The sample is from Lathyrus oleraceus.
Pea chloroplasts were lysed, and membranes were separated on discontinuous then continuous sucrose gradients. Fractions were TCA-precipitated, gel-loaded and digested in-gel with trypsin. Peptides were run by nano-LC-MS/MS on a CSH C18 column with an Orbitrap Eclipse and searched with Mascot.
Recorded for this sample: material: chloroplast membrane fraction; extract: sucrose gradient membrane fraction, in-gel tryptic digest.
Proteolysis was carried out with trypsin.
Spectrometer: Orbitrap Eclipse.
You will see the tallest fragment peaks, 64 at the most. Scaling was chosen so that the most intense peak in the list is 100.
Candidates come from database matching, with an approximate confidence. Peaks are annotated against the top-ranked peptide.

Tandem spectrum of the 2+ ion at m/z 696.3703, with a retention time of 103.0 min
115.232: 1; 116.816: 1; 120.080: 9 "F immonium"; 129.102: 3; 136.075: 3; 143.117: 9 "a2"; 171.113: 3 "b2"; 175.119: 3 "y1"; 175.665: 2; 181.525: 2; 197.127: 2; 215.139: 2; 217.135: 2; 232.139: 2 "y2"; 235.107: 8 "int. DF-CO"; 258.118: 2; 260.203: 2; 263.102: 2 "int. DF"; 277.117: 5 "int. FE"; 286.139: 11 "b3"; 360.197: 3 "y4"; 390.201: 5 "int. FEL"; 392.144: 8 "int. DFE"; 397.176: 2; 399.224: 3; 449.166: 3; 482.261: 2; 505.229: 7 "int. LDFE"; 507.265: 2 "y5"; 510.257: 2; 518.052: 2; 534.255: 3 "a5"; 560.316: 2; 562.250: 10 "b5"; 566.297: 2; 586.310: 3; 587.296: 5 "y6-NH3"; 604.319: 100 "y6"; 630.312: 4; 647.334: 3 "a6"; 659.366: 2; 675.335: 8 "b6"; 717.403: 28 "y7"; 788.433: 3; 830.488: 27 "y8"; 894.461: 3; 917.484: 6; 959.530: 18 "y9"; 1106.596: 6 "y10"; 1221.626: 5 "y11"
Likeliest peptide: GLDFELIPFGAGR
Match probability: 99%
Monoisotopic mass: 1390.7245 Da; Matched intensity: 82%; Bond coverage: 10 of 12; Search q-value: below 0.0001